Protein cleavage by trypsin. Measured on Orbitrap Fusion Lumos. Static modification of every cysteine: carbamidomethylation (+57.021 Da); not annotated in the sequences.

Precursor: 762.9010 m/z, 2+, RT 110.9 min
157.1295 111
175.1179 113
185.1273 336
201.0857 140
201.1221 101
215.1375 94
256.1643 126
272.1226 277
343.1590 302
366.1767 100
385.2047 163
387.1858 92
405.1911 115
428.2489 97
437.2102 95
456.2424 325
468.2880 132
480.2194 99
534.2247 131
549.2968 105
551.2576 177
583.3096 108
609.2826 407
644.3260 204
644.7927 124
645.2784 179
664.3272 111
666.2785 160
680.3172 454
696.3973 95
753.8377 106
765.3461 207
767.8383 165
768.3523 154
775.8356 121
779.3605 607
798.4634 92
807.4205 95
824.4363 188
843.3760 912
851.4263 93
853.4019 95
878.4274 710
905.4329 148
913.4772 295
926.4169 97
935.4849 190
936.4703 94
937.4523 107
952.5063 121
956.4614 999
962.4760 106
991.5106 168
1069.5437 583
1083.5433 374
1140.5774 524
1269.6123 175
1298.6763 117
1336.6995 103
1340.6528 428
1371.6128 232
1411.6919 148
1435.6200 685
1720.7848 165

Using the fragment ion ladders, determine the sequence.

At charge 2+, a precursor m/z of 762.9010 gives a neutral mass of 1523.787 Da.

Stepping through the y ions from the C-terminus, beginning from water plus a proton (19.018):
y? 405.1911: +386.1733 = a gap that this step does not resolve
y? 609.2826: +204.0915 = a gap that may be F + G (this step gives no order)
y? 680.3172: +71.0346 = A
y? 843.3760: +163.0588 = Y
y? 956.4614: +113.0854 = L/I
y? 1069.5437: +113.0823 = L/I
y? 1140.5774: +71.0337 = A
y? 1269.6123: +129.0349 = E
y? 1340.6528: +71.0405 = A
y? 1411.6919: +71.0391 = A
Whole peptide (MH+) minus the last y ion: 113.10 = L/I

The b ladder begins at 1.007 (a proton) and is read from the N-terminus:
b2 185.1273: +184.1200 = a gap that may be A + L/I (this step gives no order)
b3 256.1643: +71.0370 = A
b4 385.2047: +129.0404 = E
b5 456.2424: +71.0377 = A

From these steps alone: LAAEALLYA(204.0915 Da)(386.1733 Da). Any L could be I.

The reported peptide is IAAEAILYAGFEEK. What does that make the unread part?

GF weighs 204.090, for the gap of 204.0915.
EEK weighs 386.180, for the gap of 386.1733.
Peptide mass: 1523.787 Da (calculated).

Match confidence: almost certain
Fragment matches: a2 157.1295 | b2 185.1273 | b3 256.1643 | internal AAE 272.1226 | internal AAEA 343.1590 | b4 385.2047 | y3-H2O 387.1858 | y3 405.1911 | a5 428.2489 | b5 456.2424 | y5 609.2826 | y6 680.3172 | y7 843.3760 | y8 956.4614 | y9 1069.5437 | y10 1140.5774 | y11 1269.6123 | y12 1340.6528 | y13 1411.6919